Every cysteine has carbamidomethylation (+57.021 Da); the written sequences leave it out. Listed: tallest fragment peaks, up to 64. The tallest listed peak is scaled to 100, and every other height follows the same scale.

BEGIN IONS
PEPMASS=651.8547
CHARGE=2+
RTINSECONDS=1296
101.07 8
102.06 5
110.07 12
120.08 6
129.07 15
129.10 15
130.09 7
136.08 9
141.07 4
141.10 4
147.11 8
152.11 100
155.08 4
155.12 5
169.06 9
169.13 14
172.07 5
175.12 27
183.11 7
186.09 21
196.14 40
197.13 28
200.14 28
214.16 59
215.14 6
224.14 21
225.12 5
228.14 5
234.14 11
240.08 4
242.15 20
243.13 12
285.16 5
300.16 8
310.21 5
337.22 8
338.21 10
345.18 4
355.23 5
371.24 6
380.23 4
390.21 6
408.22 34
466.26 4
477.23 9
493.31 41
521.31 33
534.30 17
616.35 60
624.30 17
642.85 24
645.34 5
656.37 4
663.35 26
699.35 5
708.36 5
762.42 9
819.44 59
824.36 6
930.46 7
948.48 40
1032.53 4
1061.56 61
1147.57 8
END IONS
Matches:
1. QILEGVEYK[Crotonyl]R (confident, 99%)
Modified residues: crotonylation on K9
Chemical formula: C59H95N15O18
Calculated monoisotopic mass: 1301.6980 Da
Precursor error: -2.4 ppm
Matched intensity: 43%
Backbone bonds with an ion: 8 of 9
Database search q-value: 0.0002
Source protein: HTH-type transcriptional regulator KdgR (kdgR, P76268)
Taxon: Escherichia coli
Residues whose order the peaks leave open: Q1-I2
Fragment matches:
1061.56 → y(8)
819.44 → y(6)
214.16 → a(2)
948.48 → y(7)
175.12 → y(1)
663.35 → y(4)
642.85 → p-H2O 2+
224.14 → b(2)-H2O
242.15 → b(2)
534.30 → y(3)
243.13 → internal LE
338.21 → b(3)-NH3
762.42 → y(5)
136.08 → immonium Y
101.07 → a(1)
300.16 → internal LEG
337.22 → b(3)-H2O
930.46 → y(7)-H2O
371.24 → y(2)
215.14 → internal LE-CO
355.23 → b(3)
102.06 → immonium E
225.12 → b(2)-NH3
645.34 → y(4)-H2O
466.26 → b(4)-H2O

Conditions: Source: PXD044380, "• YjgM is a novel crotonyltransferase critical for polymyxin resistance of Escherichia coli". This one is from Escherichia coli. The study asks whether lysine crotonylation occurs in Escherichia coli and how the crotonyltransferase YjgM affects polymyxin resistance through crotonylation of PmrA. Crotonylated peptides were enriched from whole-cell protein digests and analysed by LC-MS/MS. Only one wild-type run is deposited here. Sample details: material: whole-cell protein; genotype: wild type; extract: crotonyl-lysine peptide enrichment. Digestion protease: trypsin. The peptide ions were fragmented by HCD; the mass spectrometer was Q Exactive.